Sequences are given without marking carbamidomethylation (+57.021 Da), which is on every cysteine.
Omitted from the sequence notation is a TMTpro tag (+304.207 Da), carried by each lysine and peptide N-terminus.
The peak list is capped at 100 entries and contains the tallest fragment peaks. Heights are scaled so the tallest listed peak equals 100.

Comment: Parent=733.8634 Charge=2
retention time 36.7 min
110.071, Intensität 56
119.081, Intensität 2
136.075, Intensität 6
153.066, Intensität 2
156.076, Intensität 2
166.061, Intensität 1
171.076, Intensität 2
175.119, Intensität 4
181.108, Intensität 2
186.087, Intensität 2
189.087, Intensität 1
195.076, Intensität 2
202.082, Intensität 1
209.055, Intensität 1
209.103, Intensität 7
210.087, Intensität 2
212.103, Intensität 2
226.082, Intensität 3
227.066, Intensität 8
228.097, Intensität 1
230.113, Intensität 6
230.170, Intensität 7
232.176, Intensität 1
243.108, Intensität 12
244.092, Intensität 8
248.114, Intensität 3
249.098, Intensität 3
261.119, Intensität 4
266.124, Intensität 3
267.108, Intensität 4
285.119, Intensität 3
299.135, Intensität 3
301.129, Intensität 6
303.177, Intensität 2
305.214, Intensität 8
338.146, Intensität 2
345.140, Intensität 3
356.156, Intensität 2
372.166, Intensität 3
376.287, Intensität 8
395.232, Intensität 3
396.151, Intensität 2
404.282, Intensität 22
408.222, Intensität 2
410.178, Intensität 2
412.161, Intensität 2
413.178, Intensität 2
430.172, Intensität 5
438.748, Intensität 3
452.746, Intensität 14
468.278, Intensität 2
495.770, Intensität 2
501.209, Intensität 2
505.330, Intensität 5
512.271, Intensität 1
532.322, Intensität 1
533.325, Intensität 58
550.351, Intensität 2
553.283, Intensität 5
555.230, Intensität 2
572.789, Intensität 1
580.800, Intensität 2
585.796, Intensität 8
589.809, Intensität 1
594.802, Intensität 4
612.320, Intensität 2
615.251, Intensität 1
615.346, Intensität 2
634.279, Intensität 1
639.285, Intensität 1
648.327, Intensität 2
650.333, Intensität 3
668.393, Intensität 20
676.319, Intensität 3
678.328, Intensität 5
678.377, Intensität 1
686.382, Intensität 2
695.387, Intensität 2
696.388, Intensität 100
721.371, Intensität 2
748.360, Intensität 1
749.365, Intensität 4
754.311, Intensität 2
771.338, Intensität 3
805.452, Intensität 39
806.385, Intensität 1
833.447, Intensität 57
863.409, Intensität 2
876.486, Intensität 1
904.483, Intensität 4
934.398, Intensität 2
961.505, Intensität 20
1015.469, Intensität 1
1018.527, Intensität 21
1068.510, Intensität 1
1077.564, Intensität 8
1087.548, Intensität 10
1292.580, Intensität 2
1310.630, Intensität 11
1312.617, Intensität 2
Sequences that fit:
#1 VEYHAGGSTQN, 99%
Formula: C56[13C]7H96N16[15N]2O22
Error: +0.0 ppm
Intensity explained: 78%
Backbone bonds with an ion: 9 of 10
Protein: Adenosine kinase (Adk, P55264)
Location: 74-84
Specificity: one end was not made by the enzyme
What each peak is: imm. H = 110.071 | imm. Y = 136.075 | internal-ST-H2O = 171.076 | internal-HA-CO = 181.108 | internal-AGG = 186.087 | internal-ST = 189.087 | internal-GGS = 202.082 | internal-HA = 209.103 | internal-TQ-H2O = 212.103 | internal-TQ = 230.113 | y2-H2O = 243.108 | y2-NH3 = 244.092 | y2 = 261.119 | internal-HAG = 266.124 | internal-YH = 301.129 | whole tag = 305.214 | y3-NH3 = 345.140 | internal-YHA = 372.166 | a1 = 376.287 | b1 = 404.282 | internal-EYH-H2O = 412.161 | internal-EYH = 430.172 | b5^2 = 452.746 | internal-EYHA = 501.209 | a2 = 505.330 | b2 = 533.325 | b8^2 = 553.283 | b9-H2O^2 = 594.802 | y7 = 634.279 | a3 = 668.393 | b3-H2O = 678.377 | b3 = 696.388 | y8-NH3 = 754.311 | y8 = 771.338 | a4 = 805.452 | b4 = 833.447 | a5 = 876.486 | b5 = 904.483 | y9 = 934.398 | b6 = 961.505 | b7 = 1018.527 | b8-H2O = 1087.548

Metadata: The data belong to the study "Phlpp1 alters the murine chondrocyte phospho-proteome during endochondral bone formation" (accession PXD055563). Sample from Mus musculus. Recorded for this sample: material: chondrocytes; extract: total protein (unenriched); fraction: 05. Digestion enzyme: trypsin. The data come from Orbitrap Fusion Lumos.